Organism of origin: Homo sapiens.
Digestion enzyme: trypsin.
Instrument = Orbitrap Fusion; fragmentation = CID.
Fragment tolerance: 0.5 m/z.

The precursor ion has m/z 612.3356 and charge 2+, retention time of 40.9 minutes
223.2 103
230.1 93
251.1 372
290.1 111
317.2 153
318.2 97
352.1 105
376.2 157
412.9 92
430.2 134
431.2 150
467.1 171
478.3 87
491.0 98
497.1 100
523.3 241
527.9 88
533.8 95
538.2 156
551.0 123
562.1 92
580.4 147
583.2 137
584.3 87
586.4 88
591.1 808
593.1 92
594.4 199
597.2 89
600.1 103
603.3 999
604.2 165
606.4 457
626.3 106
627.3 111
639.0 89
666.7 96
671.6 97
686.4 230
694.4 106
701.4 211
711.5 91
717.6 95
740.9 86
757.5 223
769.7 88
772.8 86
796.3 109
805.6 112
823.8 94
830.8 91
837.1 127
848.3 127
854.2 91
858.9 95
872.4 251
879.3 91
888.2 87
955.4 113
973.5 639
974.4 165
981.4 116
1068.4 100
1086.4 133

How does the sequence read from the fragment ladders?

Since the precursor at m/z 612.3356 has charge 2+, its neutral mass is 1222.657 Da.

The y series goes from the C-terminus, and its starting value is water plus a proton (19.018):
y1 376.2: +357.2 = K(+229.16)
y2 523.3: +147.1 = F
y3 686.4: +163.1 = Y
y4 757.5: +71.1 = A
y5 872.4: +114.9 = D
y6 973.5: +101.1 = T
y7 1086.4: +112.9 = L/I
MH+ minus the last y ion: 137.3 = H

b ladder, starting at 1.007 for a proton, read from the N-terminus:
b2 251.1: +250.1 = perhaps H + L/I, or S + Y (order unknown)
b3 352.1: +101.0 = T
b 538.2: +186.1 = perhaps W, or A + D, or E + G, or S + V (order unknown)
b 701.4: +163.2 = Y
b 848.3: +146.9 = F
Last b ion to MH+ minus water: 357.4 = K(+229.16)

Record: peptide HLTDAYFK[TMT6plex], matched; mass 1222.655 Da, calculated. The masses do not tell L from I, so that choice is not read from the ladders.

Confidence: firm, 99%
Matched peaks:
- b2, 251.1
- b3, 352.1
- y1, 376.2
- y2, 523.3
- b5, 538.2
- prec-H2O^2, 603.3
- y3, 686.4
- b6, 701.4
- y4, 757.5
- b7, 848.3
- y5, 872.4
- y6, 973.5
- y6 13C, 974.4
- y7, 1086.4